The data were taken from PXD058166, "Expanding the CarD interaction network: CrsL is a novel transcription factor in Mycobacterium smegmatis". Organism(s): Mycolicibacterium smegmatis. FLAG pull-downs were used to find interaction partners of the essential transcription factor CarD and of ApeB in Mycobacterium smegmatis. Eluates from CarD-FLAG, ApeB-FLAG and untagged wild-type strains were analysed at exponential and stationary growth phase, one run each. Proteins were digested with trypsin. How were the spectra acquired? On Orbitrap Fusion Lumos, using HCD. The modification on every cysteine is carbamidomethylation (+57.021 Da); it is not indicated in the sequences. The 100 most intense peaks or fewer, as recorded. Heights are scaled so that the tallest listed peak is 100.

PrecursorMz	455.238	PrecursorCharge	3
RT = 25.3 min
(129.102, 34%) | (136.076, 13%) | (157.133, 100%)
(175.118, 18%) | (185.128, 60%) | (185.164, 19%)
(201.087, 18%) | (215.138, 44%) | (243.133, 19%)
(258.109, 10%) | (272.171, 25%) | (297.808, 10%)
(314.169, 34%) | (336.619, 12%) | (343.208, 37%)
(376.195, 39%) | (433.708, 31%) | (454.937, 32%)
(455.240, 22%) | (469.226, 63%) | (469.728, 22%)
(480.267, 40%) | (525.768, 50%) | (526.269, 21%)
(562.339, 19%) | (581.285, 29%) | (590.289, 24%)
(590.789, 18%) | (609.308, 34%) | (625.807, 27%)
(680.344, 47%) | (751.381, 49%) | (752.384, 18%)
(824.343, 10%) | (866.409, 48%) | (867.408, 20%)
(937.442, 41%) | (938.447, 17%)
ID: LAELADAAEHAPR
ID confidence: confident, 99%
Other contenders: none in contention
Theoretical neutral mass: 1362.6892 Da | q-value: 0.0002 | Protein: NUDIX hydrolase (MSMEI_2862, I7G7W3) | Location: 73-85 | Organism: Mycolicibacterium smegmatis | Measured neutral mass: 1362.692 Da
Peak identities:
- y1, 175.118
- y2, 272.171
- y3, 343.208
- y4, 480.267
- y5, 609.308
- y6, 680.344
- y7, 751.381
- y7²⁺, 376.195
- y8, 866.409
- y8²⁺, 433.708
- y9, 937.442
- y9²⁺, 469.226
- y10²⁺, 525.768
- y11²⁺, 590.289
- y12²⁺, 625.807
- b2, 185.128
- b3, 314.169
- y11-H2O²⁺, 581.285
- a2, 157.133
- internal-AE, 201.087
- internal-EL-CO, 215.138
- internal-EL, 243.133
- internal-ADA, 258.109
- y9²⁺ iso1, 469.728
- y10²⁺ iso1, 526.269
- y11²⁺ iso1, 590.789
- y7 iso1, 752.384
- y8 iso1, 867.408
- y9 iso1, 938.447